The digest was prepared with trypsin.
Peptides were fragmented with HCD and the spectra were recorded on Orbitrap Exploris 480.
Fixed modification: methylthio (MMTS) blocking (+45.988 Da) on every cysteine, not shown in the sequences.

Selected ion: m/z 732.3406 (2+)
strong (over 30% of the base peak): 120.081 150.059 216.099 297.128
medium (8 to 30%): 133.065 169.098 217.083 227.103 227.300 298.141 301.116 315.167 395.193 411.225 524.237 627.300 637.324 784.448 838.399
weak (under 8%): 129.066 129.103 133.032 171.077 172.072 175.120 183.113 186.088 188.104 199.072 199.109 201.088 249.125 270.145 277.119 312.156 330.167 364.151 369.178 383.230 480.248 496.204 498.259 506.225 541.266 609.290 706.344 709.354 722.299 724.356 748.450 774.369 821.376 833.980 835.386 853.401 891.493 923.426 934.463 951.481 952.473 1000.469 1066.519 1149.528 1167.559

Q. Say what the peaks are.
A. y_1 (150.059) | y_2 (297.128) | y_8 (923.426) | b_2 (216.099) | b_3 (315.167) | b_5 (541.266) | b_7 (709.354) | b_8 (838.399) | b_9 (951.481) | b_11 (1167.559) | b_2-NH3 (199.072) | b_3-NH3 (298.141) | b_4-NH3 (395.193) | b_5-NH3 (524.237) | b_8-NH3 (821.376) | b_9-NH3 (934.463) | a_2 (188.104) | internal PA (169.098) | internal PE-CO (199.109) | internal AE (201.088) | internal SE (217.083) | internal PE (227.103) | internal EF-CO (249.125) | internal EF (277.119) | internal ELS-H2O (312.156) | internal ELS (330.167) | internal SEF (364.151) | internal PAEL (411.225) | internal PAELS (498.259) | internal PAELSE (627.300) | internal PEPAEL (637.324) | immonium F (120.081)

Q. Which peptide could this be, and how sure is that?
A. TNVPEPAELSEFM
Confidence: confident

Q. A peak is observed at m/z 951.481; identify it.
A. m/z 951.481 is b_9: the first 9 residues (TNVPEPAEL), charge 1+.